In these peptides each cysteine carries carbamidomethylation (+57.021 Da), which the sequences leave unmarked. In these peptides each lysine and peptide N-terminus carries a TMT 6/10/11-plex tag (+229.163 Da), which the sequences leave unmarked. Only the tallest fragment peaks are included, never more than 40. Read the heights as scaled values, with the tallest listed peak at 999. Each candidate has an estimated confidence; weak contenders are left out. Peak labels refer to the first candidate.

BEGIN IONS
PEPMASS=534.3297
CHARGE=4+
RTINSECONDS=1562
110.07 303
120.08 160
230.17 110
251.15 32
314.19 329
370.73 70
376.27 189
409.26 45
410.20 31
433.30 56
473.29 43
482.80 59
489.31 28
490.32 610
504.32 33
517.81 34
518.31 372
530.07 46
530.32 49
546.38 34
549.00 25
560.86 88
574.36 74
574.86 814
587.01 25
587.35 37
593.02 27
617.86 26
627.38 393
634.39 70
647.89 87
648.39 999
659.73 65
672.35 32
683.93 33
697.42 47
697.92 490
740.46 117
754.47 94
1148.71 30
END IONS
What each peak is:
m/z 110.07: imm H
m/z 120.08: imm F
m/z 230.17: tag ion
m/z 251.15: internal-LH
m/z 314.19: y3²⁺
m/z 370.73: y4²⁺
m/z 376.27: y1
m/z 409.26: b3²⁺
m/z 473.29: y2-NH3
m/z 482.80: b4²⁺
m/z 490.32: y2
m/z 518.31: b5²⁺
m/z 530.07: parent-NH3⁴⁺
m/z 530.32: parent-NH3⁴⁺ iso1
m/z 549.00: b10³⁺
m/z 574.86: b6²⁺
m/z 587.01: b11³⁺
m/z 587.35: b11³⁺ iso1
m/z 627.38: y3
m/z 648.39: b7²⁺
m/z 697.92: b8²⁺
m/z 740.46: y4
m/z 754.47: b9²⁺
m/z 1148.71: b6
Candidates, best first:
- KTEFAIFVLHNK (99%)
Modifications: only the fixed ones; Monoisotopic mass: 2133.2919 Da; Error: -1.0 ppm; Share of listed intensity explained: 88%; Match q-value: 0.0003; Taxon: Chaetomium thermophilum; Observed mass: 2133.290 Da; Order not fixed by the main ion series: K1-E3

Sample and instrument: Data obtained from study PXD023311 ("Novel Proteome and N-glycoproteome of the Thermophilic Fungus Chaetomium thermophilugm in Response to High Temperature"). The analysed material came from Thermochaetoides thermophila. Experimental condition: strain: CGMCC 3.17990; material: mycelium; medium: CCM medium; time: 3 days growth; temperature: 30, 50 and 55 °C mixed in one TMT set; fraction: 11. The protease used was trypsin. Measured on Q Exactive Plus (HCD).